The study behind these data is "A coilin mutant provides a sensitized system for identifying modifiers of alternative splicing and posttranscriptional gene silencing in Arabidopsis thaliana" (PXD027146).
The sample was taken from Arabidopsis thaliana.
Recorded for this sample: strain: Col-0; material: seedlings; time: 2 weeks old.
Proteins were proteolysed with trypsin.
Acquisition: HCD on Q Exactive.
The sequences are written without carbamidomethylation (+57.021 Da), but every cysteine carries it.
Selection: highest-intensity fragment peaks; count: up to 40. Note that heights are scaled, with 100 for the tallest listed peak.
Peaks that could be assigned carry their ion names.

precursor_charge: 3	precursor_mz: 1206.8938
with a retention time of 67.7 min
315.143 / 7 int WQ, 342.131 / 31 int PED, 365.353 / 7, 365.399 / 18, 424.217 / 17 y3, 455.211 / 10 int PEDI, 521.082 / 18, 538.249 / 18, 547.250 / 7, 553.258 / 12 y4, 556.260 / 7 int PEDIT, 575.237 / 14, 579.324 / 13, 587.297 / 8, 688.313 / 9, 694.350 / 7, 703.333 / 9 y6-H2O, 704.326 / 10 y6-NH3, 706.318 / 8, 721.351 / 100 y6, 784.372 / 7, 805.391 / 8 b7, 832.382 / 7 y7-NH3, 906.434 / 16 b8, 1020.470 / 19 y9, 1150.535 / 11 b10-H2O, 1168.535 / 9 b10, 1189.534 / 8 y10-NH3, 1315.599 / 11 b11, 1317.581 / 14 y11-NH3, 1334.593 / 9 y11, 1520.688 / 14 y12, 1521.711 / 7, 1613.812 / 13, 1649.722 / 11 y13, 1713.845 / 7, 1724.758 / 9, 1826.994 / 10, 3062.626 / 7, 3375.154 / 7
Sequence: VSLTCMITDFFPEDITVEWQWNGQPAENYK - 90%
Elemental formula: C164H236N38O51S2 | Calculated monoisotopic mass: 3617.6483 Da | Backbone bonds with an ion: 11 of 29 | Observed mass: 3617.660 Da